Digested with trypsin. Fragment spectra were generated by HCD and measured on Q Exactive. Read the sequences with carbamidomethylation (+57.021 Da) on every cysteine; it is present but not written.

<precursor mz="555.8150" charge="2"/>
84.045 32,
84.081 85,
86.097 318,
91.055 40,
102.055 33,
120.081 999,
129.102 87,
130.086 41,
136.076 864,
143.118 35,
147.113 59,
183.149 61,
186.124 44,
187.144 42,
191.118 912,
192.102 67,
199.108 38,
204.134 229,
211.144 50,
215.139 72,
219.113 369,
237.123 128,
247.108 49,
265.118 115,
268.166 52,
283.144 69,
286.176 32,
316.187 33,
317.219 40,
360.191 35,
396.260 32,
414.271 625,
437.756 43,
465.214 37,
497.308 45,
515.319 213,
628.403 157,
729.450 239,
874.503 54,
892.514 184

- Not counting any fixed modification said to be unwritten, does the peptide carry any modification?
  None to report.

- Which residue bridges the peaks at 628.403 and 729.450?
  The step is 101.047; threonine (T) has residue mass 101.048 and matches it.

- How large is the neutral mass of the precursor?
  1109.615 Da, where the mass equals 2 times (m/z − 1.00728).

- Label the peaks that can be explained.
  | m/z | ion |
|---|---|
| 120.081 | imm. F |
| 191.118 | a2 |
| 136.076 | imm. Y |
| 414.271 | y4 |
| 219.113 | b2 |
| 86.097 | imm. L/I |
| 729.450 | y7 |
| 204.134 | y2 |
| 515.319 | y5 |
| 892.514 | y8 |
| 628.403 | y6 |
| 237.123 | internal YT-CO |
| 265.118 | internal YT |
| 129.102 | y1-H2O |
| 84.081 | imm. K-NH3 |
| 215.139 | internal TI |
| 183.149 | internal PL-CO |
| 147.113 | y1 |
| 874.503 | y8-H2O |
| 268.166 | internal PLG |
| 211.144 | internal PL |
| 247.108 | internal YT-H2O |
| 497.308 | y5-H2O |
| 186.124 | y2-H2O |
| 437.756 | y8-H2O(2+) |
| 187.144 | internal TI-CO |
| 130.086 | y1-NH3 |
| 317.219 | y3 |
| 199.108 | internal TP |
| 465.214 | b4-H2O |
| 316.187 | internal TIT |
| 396.260 | y4-H2O |

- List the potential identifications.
  #1 AFYTITPLGK, 99%

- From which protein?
  DUF4364 family protein (Cthe_0165, A3DBS7, Acetivibrio thermocellus), residues 69 to 78.